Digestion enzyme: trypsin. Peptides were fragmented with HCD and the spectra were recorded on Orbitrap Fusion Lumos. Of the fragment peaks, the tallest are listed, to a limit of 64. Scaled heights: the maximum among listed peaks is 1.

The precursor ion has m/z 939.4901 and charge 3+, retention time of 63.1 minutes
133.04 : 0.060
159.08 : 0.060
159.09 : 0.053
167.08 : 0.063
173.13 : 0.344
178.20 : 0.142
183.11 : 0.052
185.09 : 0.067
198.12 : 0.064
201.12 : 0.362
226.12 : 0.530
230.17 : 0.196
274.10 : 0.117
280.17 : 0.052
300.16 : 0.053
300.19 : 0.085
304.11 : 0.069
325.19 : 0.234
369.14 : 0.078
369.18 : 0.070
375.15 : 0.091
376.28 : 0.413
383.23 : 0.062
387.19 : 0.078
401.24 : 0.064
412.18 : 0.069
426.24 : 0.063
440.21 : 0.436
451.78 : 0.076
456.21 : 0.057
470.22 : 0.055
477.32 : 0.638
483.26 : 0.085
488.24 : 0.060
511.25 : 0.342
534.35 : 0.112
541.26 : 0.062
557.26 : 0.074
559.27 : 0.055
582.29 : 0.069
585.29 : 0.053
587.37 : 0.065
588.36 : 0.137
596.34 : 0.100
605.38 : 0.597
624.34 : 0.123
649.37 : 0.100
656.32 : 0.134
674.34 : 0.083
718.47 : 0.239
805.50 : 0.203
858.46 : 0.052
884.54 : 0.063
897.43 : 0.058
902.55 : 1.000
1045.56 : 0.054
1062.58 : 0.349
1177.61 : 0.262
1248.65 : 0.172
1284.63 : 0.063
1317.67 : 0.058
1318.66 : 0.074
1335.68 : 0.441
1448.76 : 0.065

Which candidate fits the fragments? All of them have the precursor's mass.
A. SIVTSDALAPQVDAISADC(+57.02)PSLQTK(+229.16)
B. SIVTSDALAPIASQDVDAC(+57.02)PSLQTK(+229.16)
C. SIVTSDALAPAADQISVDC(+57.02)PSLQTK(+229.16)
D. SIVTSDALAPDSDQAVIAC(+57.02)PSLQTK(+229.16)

Candidate A. b and y ion matches: 17 for A, 14 for B, 14 for C and 13 for D.

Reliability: 99%
Peak labels:
| m/z | ion |
|---|---|
| 133.04 | imm C(cam) |
| 159.08 | int. SA |
| 167.08 | int. PS-H2O |
| 173.13 | a(2) |
| 183.11 | b(2)-H2O |
| 185.09 | int. PS |
| 198.12 | int. PQ-CO |
| 201.12 | b(2) |
| 226.12 | int. PQ |
| 230.17 | whole tag |
| 274.10 | int. SDA |
| 300.16 | int. DAL |
| 300.19 | b(3) |
| 304.11 | int. TSD |
| 325.19 | int. PQV |
| 375.15 | int. TSDA |
| 376.28 | y(1) |
| 383.23 | b(4)-H2O |
| 387.19 | int. SDAL |
| 401.24 | b(4) |
| 426.24 | int. PSLQ |
| 440.21 | int. PQVD |
| 451.78 | y(6)^2+ |
| 477.32 | y(2) |
| 511.25 | int. PQVDA |
| 585.29 | b(6)-H2O |
| 587.37 | y(3)-H2O |
| 588.36 | y(3)-NH3 |
| 605.38 | y(3) |
| 624.34 | int. PQVDAI |
| 656.32 | b(7)-H2O |
| 674.34 | b(7) |
| 718.47 | y(4) |
| 805.50 | y(5) |
| 858.46 | b(9) |
| 884.54 | y(6)-H2O |
| 902.55 | y(6) |
| 1045.56 | y(7)-NH3 |
| 1062.58 | y(7) |
| 1177.61 | y(8) |
| 1248.65 | y(9) |
| 1317.67 | y(10)-H2O |
| 1318.66 | y(10)-H2O isotope |
| 1335.68 | y(10) |
| 1448.76 | y(11) |